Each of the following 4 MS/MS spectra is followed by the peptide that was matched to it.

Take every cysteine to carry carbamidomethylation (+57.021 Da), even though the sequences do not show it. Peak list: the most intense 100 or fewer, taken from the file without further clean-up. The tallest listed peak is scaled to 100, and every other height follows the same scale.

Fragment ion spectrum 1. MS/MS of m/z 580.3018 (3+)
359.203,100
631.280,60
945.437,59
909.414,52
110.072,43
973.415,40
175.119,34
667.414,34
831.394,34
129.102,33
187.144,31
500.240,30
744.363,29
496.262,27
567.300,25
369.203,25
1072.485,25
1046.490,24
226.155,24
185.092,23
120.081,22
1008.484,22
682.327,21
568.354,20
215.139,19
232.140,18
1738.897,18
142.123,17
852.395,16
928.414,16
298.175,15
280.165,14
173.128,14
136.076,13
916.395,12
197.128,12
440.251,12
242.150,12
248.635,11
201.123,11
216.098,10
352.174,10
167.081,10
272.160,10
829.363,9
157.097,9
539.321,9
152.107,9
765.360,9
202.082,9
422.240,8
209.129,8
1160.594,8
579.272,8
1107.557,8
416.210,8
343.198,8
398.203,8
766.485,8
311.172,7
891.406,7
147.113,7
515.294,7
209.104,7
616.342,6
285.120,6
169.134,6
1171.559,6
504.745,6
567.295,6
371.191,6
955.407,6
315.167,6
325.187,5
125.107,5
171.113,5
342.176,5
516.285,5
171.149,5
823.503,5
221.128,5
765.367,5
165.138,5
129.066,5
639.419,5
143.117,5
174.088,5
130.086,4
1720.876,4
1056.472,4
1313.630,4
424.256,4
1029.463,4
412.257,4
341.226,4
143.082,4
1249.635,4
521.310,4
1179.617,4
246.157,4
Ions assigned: 175.119 y1 +R; 359.203 y3 +PS; 496.262 y4 +H; 248.635 y4(2+); 567.300 y5 +A; 682.327 y6 +D; 829.363 y7 +M(ox); 916.395 y8 +S; 973.415 y9 +G; 1072.485 y10 +V; 1171.559 y11 +V; 1313.630 y13 +AA; 226.155 b2 +KP; 157.097 b3(2+) +S; 667.414 b7; 766.485 b8 +V; 823.503 b9 +G; 412.257 b9(2+); 342.176 y3-NH3; 765.367 y7-CH4SO; 852.395 y8-CH4SO; 909.414 y9-CH4SO; 955.407 y9-H2O; 1008.484 y10-CH4SO; 1107.557 y11-CH4SO; 1249.635 y13-CH4SO; 209.129 b2-NH3; 639.419 a7; 1738.897 precursor; 242.150 AAV internal; 272.160 SIA internal; 280.165 PSI-H2O internal; 298.175 PSI internal; 343.198 SIAA internal; 440.251 PSIAA internal; 539.321 PSIAAV internal; 110.072 imm H
Candidates:
#1 KPSIAAVVGSM(ox)DAHPSR	99%
Elemental formula: C73H123N23O24S
Explained intensity: 46%
Order not shown by the fragments: K1-P2, P15-S16

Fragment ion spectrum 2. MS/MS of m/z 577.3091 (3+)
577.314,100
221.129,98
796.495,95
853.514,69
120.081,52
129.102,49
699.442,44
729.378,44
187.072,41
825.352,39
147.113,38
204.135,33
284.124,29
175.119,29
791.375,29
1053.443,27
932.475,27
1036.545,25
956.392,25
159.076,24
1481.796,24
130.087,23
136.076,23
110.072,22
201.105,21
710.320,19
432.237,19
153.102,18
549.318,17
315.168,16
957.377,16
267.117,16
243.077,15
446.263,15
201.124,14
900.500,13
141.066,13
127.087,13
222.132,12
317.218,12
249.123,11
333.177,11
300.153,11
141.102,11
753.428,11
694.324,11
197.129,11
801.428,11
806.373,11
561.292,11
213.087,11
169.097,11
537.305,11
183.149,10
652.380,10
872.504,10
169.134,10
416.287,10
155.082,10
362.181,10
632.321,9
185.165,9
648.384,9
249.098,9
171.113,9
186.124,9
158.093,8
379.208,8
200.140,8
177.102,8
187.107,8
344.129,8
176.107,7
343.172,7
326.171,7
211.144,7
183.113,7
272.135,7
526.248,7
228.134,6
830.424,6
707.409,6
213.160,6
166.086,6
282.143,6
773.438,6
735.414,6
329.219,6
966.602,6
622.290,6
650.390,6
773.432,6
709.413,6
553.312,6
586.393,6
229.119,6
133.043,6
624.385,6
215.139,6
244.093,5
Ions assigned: 147.113 y1 +K; 204.135 y2 +G; 333.177 y3 +E; 446.263 y4 +L; 561.292 y5 +D; 632.321 y6 +A; 729.378 y7 +P; 830.424 y8 +T; 1481.796 y14; 249.123 b2 +TF; 801.428 b7; 900.500 b8 +V; 129.102 y1-H2O; 130.087 y1-NH3; 186.124 y2-H2O; 187.107 y2-NH3; 315.168 y3-H2O; 221.129 a2; 773.432 a7; 872.504 a8; 577.314 precursor(3+); 284.124 PAD internal; 300.153 ADL internal; 343.172 GER internal; 526.248 PADLE internal; 120.081 imm F; 222.132 a2 M+1
Candidates:
#1 TFGERPIVTPADLEGK	99%
Elemental formula: C77H124N20O25
Explained intensity: 38%
Order not shown by the fragments: T1-F2, G3-I7

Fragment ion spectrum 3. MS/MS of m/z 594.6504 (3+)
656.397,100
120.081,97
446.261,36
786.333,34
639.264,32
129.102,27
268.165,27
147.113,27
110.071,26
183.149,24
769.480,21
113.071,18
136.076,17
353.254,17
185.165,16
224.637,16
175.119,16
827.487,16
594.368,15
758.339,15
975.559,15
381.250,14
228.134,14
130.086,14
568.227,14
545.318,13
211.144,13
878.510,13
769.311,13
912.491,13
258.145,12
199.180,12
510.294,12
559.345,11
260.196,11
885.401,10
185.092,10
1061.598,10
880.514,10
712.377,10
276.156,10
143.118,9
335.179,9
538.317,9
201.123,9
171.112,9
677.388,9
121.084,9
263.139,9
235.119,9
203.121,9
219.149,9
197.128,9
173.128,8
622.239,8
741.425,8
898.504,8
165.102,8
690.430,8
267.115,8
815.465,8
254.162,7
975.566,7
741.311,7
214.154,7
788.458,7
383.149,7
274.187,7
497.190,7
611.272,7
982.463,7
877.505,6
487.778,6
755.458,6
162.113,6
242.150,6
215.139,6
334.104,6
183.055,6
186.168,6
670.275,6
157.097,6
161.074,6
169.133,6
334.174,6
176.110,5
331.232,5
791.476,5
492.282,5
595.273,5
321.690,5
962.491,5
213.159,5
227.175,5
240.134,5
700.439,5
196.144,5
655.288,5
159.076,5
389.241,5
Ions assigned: 147.113 y1 +K; 276.156 y2 +E; 389.241 y3 +L; 446.261 y4 +G; 559.345 y5 +I; 656.397 y6 +P; 769.480 y7 +L; 383.149 b3 +MNH; 497.190 b4 +N; 568.227 b5 +A; 639.264 b6 +A; 786.333 b7 +F; 885.401 b8 +V; 129.102 y1-H2O; 130.086 y1-NH3; 258.145 y2-H2O; 880.514 y8-NH3; 622.239 b6-NH3; 769.311 b7-NH3; 611.272 a6; 758.339 a7; 143.118 IG-CO internal; 171.112 IG internal; 183.149 LP-CO internal; 211.144 LP internal; 214.154 QL-CO internal; 228.134 VQ internal; 242.150 QL internal; 268.165 PIG internal; 381.250 LPIG internal; 510.294 PIGLE internal; 110.071 imm H; 120.081 imm F; 121.084 imm F M+1
Candidates:
#1 MNHNAAFVQLPIGLEK	99%
Elemental formula: C80H128N22O22S
Explained intensity: 55%
Order not shown by the fragments: M1-H3

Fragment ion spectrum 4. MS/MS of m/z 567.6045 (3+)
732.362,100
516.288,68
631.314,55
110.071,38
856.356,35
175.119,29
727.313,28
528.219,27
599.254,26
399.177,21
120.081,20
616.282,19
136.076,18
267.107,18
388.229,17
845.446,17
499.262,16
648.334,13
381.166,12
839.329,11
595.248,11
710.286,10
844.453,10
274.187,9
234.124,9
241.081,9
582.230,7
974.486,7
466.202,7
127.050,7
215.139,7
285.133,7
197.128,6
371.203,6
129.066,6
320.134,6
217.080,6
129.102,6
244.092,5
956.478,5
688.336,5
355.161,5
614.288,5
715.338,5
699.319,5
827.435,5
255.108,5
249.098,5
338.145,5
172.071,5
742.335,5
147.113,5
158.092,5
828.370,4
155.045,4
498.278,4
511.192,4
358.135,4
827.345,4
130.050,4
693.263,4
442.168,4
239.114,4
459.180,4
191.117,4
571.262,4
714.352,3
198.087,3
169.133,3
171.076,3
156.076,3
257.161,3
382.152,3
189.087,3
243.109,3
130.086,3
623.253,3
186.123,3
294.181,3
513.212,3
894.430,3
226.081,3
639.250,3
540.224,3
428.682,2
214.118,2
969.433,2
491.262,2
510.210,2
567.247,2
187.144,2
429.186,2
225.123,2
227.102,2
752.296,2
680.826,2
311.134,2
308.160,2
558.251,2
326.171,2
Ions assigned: 175.119 y1 +R; 274.187 y2 +V; 388.229 y3 +N; 516.288 y4 +Q; 631.314 y5 +D; 732.362 y6 +T; 845.446 y7 +L; 974.486 y8 +E; 399.177 b3 +NFH; 528.219 b4 +E; 599.254 b5 +A; 727.313 b6 +Q; 856.356 b7 +E; 428.682 b7(2+); 969.433 b8 +L; 158.092 y1-NH3; 257.161 y2-NH3; 371.203 y3-NH3; 498.278 y4-H2O; 499.262 y4-NH3; 614.288 y5-NH3; 714.352 y6-H2O; 715.338 y6-NH3; 827.435 y7-H2O; 956.478 y8-H2O; 381.166 b3-H2O; 382.152 b3-NH3; 510.210 b4-H2O; 511.192 b4-NH3; 582.230 b5-NH3; 710.286 b6-NH3; 839.329 b7-NH3; 234.124 a2; 571.262 a5; 699.319 a6; 186.123 NV-CO internal; 187.144 LT-CO internal; 189.087 TD-CO internal; 197.128 LT-H2O internal; 214.118 NV internal; 215.139 LT internal; 217.080 TD internal; 239.114 HE-CO internal; 243.109 QN internal; 244.092 DQ internal; 249.098 HE-H2O internal; 267.107 HE internal; 285.133 FH internal; 320.134 HEA-H2O internal; 338.145 HEA internal; 358.135 DQN internal; 459.180 TDQN internal; 466.202 HEAQ internal; 110.071 imm H; 120.081 imm F; 429.186 b7(2+) M+1
Candidates:
#1 NFHEAQELTDQNVR	99%
Elemental formula: C71H109N23O26
Explained intensity: 77%
Order not shown by the fragments: N1-H3

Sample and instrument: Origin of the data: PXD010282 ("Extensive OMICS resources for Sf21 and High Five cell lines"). Species in the dataset: Spodoptera frugiperda and Trichoplusia ni. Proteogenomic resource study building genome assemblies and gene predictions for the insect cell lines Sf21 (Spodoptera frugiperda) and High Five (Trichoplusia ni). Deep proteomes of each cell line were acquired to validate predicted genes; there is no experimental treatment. Proteins were cut into peptides with trypsin. Fragments with a clear isotope pattern were recalculated as singly charged ions.